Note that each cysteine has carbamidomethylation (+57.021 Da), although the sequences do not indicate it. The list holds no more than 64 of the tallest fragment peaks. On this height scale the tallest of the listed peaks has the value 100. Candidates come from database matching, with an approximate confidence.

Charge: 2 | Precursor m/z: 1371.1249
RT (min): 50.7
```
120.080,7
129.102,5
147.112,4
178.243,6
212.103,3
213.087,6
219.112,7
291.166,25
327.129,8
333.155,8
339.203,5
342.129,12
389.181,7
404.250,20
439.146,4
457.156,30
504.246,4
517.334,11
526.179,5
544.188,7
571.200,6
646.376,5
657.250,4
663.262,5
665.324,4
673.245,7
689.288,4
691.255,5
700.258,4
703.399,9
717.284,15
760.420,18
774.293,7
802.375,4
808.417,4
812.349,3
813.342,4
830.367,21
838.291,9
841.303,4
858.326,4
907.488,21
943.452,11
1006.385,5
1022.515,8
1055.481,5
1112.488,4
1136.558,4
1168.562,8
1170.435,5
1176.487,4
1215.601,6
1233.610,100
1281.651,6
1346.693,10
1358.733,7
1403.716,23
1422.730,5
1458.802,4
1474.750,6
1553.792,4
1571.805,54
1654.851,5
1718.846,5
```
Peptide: FANPDEDSFM[Oxidation]PAGLPNDFGGEIIGSK (confidence 0.99)
Precursor error: +0.9 ppm
Bond coverage: 18 of 25
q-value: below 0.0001
Annotation: 147.112 (y1 +K), 291.166 (y3 +GS), 404.250 (y4 +I), 517.334 (y5 +I), 646.376 (y6 +E), 703.399 (y7 +G), 760.420 (y8 +G), 907.488 (y9 +F), 1022.515 (y10 +D), 1136.558 (y11 +N), 1233.610 (y12 +P), 1346.693 (y13 +L), 1403.716 (y14 +G), 1474.750 (y15 +A), 1571.805 (y16 +P), 1718.846 (y17 +M[Oxidation]), 219.112 (b2 +FA), 333.155 (b3 +N), 1170.435 (b10), 129.102 (y1-H2O), 1215.601 (y12-H2O), 1553.792 (y16-H2O), 1654.851 (y17-CH4SO), 657.250 (b6-NH3), 858.326 (b8-H2O), 1006.385 (b9-NH3), 212.103 (int NP), 213.087 (int PD), 327.129 (int NPD), 339.203 (int PAGL), 342.129 (int PDE), 457.156 (int PDED), 544.188 (int PDEDS), 691.255 (int PDEDSF), 120.080 (Imm-F)

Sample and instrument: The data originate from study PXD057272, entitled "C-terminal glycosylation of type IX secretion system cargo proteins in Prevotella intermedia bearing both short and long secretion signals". Sample origin: Prevotella intermedia ATCC 25611 = DSM 20706. Sample conditions: strain: ATCC 25611; medium: brain-heart infusion and tryptic soy broth with hemin, vitamin K and cysteine; time: 24 h growth. Proteins were digested with trypsin. The data come from Orbitrap Fusion Lumos.